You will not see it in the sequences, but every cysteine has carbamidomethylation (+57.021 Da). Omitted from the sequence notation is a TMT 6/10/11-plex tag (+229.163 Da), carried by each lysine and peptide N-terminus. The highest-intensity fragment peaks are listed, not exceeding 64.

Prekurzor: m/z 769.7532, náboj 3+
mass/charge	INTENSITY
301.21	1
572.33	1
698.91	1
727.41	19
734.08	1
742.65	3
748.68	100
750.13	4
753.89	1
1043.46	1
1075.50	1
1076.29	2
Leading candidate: ALGTPLEAM[Oxidation]AEAVREM[Oxidation]K (tentative, 60%)
Neutral mass: 2306.238 Da
Assigned peaks: 750.13 is b13++, 572.33 is b4, 301.21 is b1

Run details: The sample was sourced from Paulinella chromatophora. Spatial proteomics (LOPIT-DC) of the amoeba Paulinella chromatophora to map protein localisation, including the recently acquired photosynthetic chromatophore organelle. Four independent cultures were lysed and fractionated by differential ultracentrifugation into 10 fractions plus whole cell lysate, which were TMT-labelled and pooled per replicate. Experimental condition: material: cells; channels: 10 differential centrifugation fractions plus whole cell lysate. Digestion of the proteins employed trypsin. Instrument: Orbitrap Fusion Lumos (fragmentation by CID). MS2 resolution: low (0.5 m/z tolerance).